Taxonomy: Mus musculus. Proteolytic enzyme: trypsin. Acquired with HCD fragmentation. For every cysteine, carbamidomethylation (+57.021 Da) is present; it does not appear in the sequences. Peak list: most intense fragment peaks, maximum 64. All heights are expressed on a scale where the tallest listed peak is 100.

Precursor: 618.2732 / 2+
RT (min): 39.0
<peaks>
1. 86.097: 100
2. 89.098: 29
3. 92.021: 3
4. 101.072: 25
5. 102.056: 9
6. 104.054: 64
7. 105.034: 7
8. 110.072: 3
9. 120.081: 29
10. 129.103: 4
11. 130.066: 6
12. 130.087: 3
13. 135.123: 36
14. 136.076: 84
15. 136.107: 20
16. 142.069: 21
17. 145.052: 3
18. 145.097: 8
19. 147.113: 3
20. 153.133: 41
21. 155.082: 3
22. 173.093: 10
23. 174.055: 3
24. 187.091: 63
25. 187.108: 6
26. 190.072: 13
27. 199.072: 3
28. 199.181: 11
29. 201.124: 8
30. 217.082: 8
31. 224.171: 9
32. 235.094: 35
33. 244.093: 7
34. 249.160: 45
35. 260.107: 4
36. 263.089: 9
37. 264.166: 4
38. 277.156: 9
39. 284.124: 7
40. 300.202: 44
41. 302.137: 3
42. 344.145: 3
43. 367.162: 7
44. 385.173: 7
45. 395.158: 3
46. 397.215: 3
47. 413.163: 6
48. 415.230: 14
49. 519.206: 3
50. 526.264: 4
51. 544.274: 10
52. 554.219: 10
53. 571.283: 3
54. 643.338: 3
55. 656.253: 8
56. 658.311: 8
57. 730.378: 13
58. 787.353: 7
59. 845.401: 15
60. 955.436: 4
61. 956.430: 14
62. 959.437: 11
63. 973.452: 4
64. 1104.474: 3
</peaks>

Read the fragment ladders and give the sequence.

The 2+ precursor at m/z 618.2732 corresponds to a neutral mass of 1234.532 Da.

y ladder, starting at 19.018 for water plus a proton, read from the C-terminus:
y1 153.133: +134.115 = K(+6.02)
y2 300.202: +147.069 = F
y3 415.230: +115.028 = D
y4 544.274: +129.044 = E
y5 643.338: +99.064 = V
y6 730.378: +87.040 = S
y7 845.401: +115.023 = D
y8 973.452: +128.051 = Q
The gap from the last y ion to the whole peptide (MH+) is 262.09, which corresponds to possibly D + F, or M + M

What the steps support is <gap 262.09>QDSVEDFK[Label:13C(6)]; they leave the rest open.

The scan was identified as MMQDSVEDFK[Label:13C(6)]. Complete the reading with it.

Gap 262.09 -> MM (262.081)
The whole peptide comes to 1234.531 Da, against 1234.532 measured.

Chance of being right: 99%
Fragment matches:
153.133: y1
300.202: y2
415.230: y3
544.274: y4
643.338: y5
730.378: y6
845.401: y7
973.452: y8
263.089: b2
135.123: y1-H2O
136.107: y1-NH3
397.215: y3-H2O
526.264: y4-H2O
956.430: y8-NH3
235.094: a2
284.124: internal-DSV-H2O
302.137: internal-DSV
344.145: internal-VED
101.072: Imm-Q
102.056: Imm-E
104.054: Imm-M
120.081: Imm-F